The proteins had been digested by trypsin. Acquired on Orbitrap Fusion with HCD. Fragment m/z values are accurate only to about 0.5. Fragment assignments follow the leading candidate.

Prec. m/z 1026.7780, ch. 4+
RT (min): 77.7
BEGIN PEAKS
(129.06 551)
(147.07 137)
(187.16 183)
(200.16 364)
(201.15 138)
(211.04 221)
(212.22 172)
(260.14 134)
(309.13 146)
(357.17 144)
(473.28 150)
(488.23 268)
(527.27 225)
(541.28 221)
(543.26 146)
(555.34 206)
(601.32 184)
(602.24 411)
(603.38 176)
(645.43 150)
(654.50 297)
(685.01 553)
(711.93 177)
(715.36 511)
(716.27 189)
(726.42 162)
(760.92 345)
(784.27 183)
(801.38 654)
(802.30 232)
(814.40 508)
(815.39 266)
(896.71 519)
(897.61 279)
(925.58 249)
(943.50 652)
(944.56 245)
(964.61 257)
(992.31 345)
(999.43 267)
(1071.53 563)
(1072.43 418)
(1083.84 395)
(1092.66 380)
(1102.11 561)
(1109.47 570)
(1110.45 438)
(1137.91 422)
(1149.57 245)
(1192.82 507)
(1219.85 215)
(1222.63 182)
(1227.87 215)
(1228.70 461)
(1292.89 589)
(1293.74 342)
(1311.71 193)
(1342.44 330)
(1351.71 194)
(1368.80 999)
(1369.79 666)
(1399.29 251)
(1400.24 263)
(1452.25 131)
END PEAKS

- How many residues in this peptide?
  Peptide length = 37 residues.

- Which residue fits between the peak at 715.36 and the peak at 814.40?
  Gap: 99.04 | Match: valine (V) | Residue mass: 99.07

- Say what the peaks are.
  147.07 y1 +K
260.14 y2 +I
488.23 y4 +NN
601.32 y5 +L
715.36 y6 +N
814.40 y7 +V
943.50 y8 +E
1071.53 y9 +Q
685.01 y12^2+ +PSL
964.61 y17^2+
1092.66 y19^2+ +QQ
1149.57 y20^2+ +L
1192.82 y21^2+ +S
1292.89 y23^2+ +EA
1342.44 y24^2+ +V
1399.29 y25^2+ +N
999.43 y27^3+ +PT
1102.11 y30^3+ +PPN
200.16 b2 +AK
543.26 b5 +PVF
801.38 b7 +EE
1109.47 b10 +PPN
555.34 b10^2+
654.50 b12^2+ +PT
760.92 b14^2+ +NV
129.06 y1-H2O
357.17 y3-NH3
1351.71 y12-NH3
784.27 b7-NH3
1368.80 y12 or b25^2+
716.27 y6 isotope
802.30 b7 isotope
815.39 y7 isotope
944.56 y8 isotope
1072.43 y9 isotope
1110.45 b10 isotope

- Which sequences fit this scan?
  AKPVFEEPPNPTNVEASLQQMKANDPSLQEVNLNNIK
Chance of being right: 99%
Other candidates: none found

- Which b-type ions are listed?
  b2, b5, b7, b10, b12 and b14.